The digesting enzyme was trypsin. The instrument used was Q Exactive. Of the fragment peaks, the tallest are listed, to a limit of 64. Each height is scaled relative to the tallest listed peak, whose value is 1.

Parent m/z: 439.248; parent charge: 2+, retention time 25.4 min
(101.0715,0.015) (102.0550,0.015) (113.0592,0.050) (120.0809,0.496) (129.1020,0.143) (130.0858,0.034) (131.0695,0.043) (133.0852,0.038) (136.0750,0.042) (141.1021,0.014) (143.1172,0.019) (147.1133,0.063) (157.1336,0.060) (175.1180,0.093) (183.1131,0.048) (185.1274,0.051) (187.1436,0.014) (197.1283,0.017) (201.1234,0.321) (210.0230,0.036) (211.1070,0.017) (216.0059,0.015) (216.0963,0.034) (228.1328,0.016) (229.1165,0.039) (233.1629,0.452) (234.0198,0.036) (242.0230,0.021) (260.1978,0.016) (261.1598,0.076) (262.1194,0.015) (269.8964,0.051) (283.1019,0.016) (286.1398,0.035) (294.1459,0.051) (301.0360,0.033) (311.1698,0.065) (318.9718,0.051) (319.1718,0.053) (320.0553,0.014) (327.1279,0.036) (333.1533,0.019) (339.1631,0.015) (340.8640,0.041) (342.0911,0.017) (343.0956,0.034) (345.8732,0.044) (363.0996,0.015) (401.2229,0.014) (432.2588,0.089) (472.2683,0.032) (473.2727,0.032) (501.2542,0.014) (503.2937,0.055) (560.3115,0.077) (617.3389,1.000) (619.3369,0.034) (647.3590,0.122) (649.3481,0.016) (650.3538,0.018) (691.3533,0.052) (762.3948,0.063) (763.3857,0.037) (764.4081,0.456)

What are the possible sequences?
IFGGALGSR - 99%

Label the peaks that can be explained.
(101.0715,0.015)[?] (102.0550,0.015)[?] (113.0592,0.050)[?] (120.0809,0.496)[imm. F] (129.1020,0.143)[?] (130.0858,0.034)[?] (131.0695,0.043)[?] (133.0852,0.038)[?] (136.0750,0.042)[?] (141.1021,0.014)[?] (143.1172,0.019)[?] (147.1133,0.063)[?] (157.1336,0.060)[internal AL-CO] (175.1180,0.093)[y1] (183.1131,0.048)[?] (185.1274,0.051)[internal AL] (187.1436,0.014)[?] (197.1283,0.017)[?] (201.1234,0.321)[?] (210.0230,0.036)[?] (211.1070,0.017)[?] (216.0059,0.015)[?] (216.0963,0.034)[?] (228.1328,0.016)[?] (229.1165,0.039)[?] (233.1629,0.452)[a2] (234.0198,0.036)[?] (242.0230,0.021)[?] (260.1978,0.016)[?] (261.1598,0.076)[b2] (262.1194,0.015)[internal FGG] (269.8964,0.051)[?] (283.1019,0.016)[?] (286.1398,0.035)[?] (294.1459,0.051)[?] (301.0360,0.033)[?] (311.1698,0.065)[?] (318.9718,0.051)[?] (319.1718,0.053)[y3] (320.0553,0.014)[?] (327.1279,0.036)[?] (333.1533,0.019)[internal FGGA] (339.1631,0.015)[?] (340.8640,0.041)[?] (342.0911,0.017)[?] (343.0956,0.034)[?] (345.8732,0.044)[?] (363.0996,0.015)[?] (401.2229,0.014)[?] (432.2588,0.089)[y4] (472.2683,0.032)[?] (473.2727,0.032)[?] (501.2542,0.014)[?] (503.2937,0.055)[y5] (560.3115,0.077)[y6] (617.3389,1.000)[y7] (619.3369,0.034)[?] (647.3590,0.122)[?] (649.3481,0.016)[?] (650.3538,0.018)[?] (691.3533,0.052)[?] (762.3948,0.063)[?] (763.3857,0.037)[?] (764.4081,0.456)[y8]

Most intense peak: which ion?
The signal at m/z 617.3389 is annotated y7: the last 7 residues (GGALGSR), charge 1+.